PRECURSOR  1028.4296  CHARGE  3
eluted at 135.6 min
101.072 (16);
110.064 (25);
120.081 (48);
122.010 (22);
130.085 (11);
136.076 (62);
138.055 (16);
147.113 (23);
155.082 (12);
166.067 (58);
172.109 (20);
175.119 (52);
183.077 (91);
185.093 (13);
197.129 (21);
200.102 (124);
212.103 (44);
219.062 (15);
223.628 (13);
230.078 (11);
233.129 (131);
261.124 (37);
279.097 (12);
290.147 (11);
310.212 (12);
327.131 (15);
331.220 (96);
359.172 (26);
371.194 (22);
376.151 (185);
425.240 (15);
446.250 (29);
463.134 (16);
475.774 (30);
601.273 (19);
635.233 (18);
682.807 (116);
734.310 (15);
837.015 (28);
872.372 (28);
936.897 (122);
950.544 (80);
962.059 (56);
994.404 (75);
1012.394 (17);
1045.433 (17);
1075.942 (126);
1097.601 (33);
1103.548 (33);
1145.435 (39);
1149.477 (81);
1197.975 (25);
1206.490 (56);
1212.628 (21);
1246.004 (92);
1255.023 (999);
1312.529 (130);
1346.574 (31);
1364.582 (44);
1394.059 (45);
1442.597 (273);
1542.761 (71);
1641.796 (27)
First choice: AQPYDPNFYDETYDYGGFTMFDDRR
How sure: 0.99
PTMs: none
Share of listed intensity explained: 80%
Bonds covered: 15 of 24
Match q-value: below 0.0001
From protein: Heterogeneous nuclear ribonucleoprotein K (HNRNPK, A0A8V0YW88)
Stretches of unproven order: A1-Q2, T12-D14, G16-D22
Peak identities:
101.072: Imm-Q
120.081: Imm-F
136.076: Imm-Y
172.109: a2
175.119: y1
183.077: b2-NH3
200.102: b2
212.103: internal PN
223.628: y3 2+
233.129: internal PY-CO
261.124: internal PY
279.097: internal YD
327.131: internal DPN
331.220: y2
359.172: internal PNF
376.151: internal PYD
446.250: y3
601.273: y10 2+
682.807: y11 2+
734.310: internal PYDPNF
872.372: y14 2+
936.897: y15 2+
994.404: y16 2+
1075.942: y17 2+
1149.477: y18 2+
1197.975: y19-NH3 2+
1206.490: y19 2+
1246.004: y20-H2O 2+
1255.023: y20 2+
1312.529: y21 2+
1346.574: y11-H2O
1394.059: y22 2+
1442.597: y23 2+

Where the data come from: The biological material was derived from Gallus gallus. Sample details: strain: specific-pathogen-free White Leghorn; material: spleen; time: 4 days post-infection. Proteolysis: trypsin. Instrument for these spectra: Q Exactive.